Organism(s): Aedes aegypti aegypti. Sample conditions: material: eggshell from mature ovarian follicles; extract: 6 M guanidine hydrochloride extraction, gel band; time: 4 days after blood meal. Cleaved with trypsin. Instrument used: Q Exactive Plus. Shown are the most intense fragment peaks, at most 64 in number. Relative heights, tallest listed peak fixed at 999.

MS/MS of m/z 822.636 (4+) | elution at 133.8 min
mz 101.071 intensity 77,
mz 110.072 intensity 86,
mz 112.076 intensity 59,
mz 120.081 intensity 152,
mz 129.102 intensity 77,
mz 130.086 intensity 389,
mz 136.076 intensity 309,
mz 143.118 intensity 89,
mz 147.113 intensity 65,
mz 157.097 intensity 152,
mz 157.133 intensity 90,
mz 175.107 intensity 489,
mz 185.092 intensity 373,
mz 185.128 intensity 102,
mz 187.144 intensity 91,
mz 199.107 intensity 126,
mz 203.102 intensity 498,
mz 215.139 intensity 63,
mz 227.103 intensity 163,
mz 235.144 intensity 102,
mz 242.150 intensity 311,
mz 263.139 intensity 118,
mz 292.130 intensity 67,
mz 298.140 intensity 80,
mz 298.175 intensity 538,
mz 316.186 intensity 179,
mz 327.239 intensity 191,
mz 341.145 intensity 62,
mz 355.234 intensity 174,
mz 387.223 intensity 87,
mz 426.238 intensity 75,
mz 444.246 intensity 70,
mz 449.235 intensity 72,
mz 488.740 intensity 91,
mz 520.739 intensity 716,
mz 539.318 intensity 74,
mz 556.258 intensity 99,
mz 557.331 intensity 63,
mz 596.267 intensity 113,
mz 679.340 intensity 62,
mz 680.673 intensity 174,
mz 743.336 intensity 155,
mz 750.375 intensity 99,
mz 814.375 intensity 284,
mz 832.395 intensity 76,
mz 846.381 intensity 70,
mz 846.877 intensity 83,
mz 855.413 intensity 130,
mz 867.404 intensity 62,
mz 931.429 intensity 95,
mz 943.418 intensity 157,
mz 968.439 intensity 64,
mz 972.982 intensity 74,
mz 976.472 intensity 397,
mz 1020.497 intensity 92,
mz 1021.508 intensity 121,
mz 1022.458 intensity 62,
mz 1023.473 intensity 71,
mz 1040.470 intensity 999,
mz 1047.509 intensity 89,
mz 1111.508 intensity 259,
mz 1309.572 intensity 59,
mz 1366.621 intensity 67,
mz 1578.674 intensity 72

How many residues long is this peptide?
The peptide has 29 residues.

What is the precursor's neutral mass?
Mass (neutral) 3286.515 Da, computed as (m/z − 1.00728) × 4.

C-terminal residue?
Lysine, written K.

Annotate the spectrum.
- 101.071: imm. Q
- 110.072: imm. H
- 120.081: imm. F
- 129.102: y1-H2O
- 130.086: y1-NH3
- 136.076: imm. Y
- 147.113: y1
- 157.133: internal LA-CO
- 175.107: a2
- 185.092: b2-H2O
- 185.128: internal LA
- 187.144: internal TL-CO
- 199.107: internal PE-CO
- 203.102: b2
- 215.139: internal TL
- 227.103: internal PE
- 242.150: internal LAG
- 292.130: internal YQ
- 298.140: internal APE
- 298.175: b3-H2O
- 316.186: b3
- 355.234: internal LAGI
- 387.223: b4
- 426.238: b5-H2O
- 444.246: b5
- 449.235: y4
- 488.740: y9-CH4SO 2+
- 520.739: y9 2+
- 539.318: b6-H2O
- 556.258: y10 2+
- 557.331: b6
- 596.267: y5
- 679.340: y6-CH4SO
- 743.336: y6
- 750.375: y7-CH4SO
- 814.375: y7
- 943.418: y8
- 976.472: y9-CH4SO
- 1022.458: y9-H2O
- 1040.470: y9
- 1047.509: y10-CH4SO
- 1111.508: y10
- 1309.572: y22 2+

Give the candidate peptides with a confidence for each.
TTLAGIIC[+57.0215]ANVDHKEDFYQAPEAFM[+15.9949]QSSK
Match confidence: very high, 99%
Also possible: none found